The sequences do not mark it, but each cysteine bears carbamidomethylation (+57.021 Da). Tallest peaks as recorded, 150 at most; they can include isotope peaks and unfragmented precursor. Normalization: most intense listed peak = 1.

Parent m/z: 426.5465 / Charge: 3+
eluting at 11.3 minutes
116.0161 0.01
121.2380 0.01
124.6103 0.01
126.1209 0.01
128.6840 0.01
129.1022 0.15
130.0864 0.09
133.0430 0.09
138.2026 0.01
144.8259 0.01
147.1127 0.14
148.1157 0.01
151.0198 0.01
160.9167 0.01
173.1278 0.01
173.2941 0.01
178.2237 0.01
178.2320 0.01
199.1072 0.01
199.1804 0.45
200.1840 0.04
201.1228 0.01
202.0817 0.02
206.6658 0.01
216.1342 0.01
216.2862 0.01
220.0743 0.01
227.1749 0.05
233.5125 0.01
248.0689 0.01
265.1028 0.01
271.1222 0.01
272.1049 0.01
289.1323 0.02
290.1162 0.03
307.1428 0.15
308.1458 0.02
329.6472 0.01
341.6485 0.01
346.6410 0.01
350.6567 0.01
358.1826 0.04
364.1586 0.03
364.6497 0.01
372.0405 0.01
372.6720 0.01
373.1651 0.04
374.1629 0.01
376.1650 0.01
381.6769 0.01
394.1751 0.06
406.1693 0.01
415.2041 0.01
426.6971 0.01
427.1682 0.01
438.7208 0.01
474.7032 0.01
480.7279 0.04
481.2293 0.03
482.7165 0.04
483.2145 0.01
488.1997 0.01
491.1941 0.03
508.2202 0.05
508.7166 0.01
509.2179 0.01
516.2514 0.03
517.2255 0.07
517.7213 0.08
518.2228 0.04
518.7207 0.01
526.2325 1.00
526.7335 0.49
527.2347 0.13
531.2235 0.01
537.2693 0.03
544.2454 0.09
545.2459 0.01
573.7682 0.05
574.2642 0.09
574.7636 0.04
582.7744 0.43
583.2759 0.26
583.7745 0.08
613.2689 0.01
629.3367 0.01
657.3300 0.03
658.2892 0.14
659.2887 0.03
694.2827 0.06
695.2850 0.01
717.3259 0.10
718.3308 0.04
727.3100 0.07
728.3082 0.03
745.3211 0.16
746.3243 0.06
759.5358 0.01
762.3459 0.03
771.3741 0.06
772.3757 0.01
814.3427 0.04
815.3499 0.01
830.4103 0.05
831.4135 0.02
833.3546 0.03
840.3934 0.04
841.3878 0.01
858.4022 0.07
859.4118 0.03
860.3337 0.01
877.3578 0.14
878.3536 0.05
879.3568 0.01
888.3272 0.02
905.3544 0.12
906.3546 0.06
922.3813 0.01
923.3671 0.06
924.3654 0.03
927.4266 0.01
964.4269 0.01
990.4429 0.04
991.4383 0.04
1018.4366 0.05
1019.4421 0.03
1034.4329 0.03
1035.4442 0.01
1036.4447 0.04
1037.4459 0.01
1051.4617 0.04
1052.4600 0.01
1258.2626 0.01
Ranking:
  IISNRGENSCK	high
Mods: only the fixed ones | Error: -1.3 ppm | Intensity explained: 65% | Cleavages seen: 8 of 10 | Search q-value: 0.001 | Taxon: Homo sapiens | Residues the ladder does not order: N4-R5, G6-E7
Annotation: 147.1127 -> y1 +K, 307.1428 -> y2 +C, 394.1751 -> y3 +S, 508.2202 -> y4 +N, 694.2827 -> y6 +GE, 964.4269 -> y8 +NR, 482.7165 -> y8^2, 1051.4617 -> y9 +S, 526.2325 -> y9^2, 582.7744 -> y10^2 +I, 227.1749 -> b2 +II, 129.1022 -> y1-18, 130.0864 -> y1-17, 289.1323 -> y2-18, 290.1162 -> y2-17, 376.1650 -> y3-18, 491.1941 -> y4-17, 833.3546 -> y7-17, 1034.4329 -> y9-17, 517.2255 -> y9-18^2, 517.7213 -> y9-17^2, 573.7682 -> y10-18^2, 574.2642 -> y10-17^2, 199.1804 -> a2, 173.1278 -> internal IS-28, 201.1228 -> internal IS, 202.0817 -> internal SN, 220.0743 -> internal SC-28, 248.0689 -> internal SC, 358.1826 -> internal SNR, 415.2041 -> internal SNRG, 133.0430 -> Imm-C(cam), 148.1157 -> y1 13C, 200.1840 -> a2 13C, 308.1458 -> y2 13C, 483.2145 -> y8^2 13C, 518.2228 -> y9-17^2 13C, 518.7207 -> y9-17^2 13C2, 526.7335 -> y9^2 13C, 527.2347 -> y9^2 13C2, 574.7636 -> y10-17^2 13C, 583.2759 -> y10^2 13C, 583.7745 -> y10^2 13C2, 695.2850 -> y6 13C, 1035.4442 -> y9-17 13C, 1052.4600 -> y9 13C

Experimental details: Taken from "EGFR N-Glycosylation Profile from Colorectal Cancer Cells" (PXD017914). The biological material was derived from Homo sapiens. The sample: material: EGFR immunoprecipitate from colorectal cancer cells (in-gel digest); extract: EGFR immunoprecipitation, ~170 kDa gel band. Cleaved with trypsin. Run on Orbitrap Fusion, fragmented with HCD.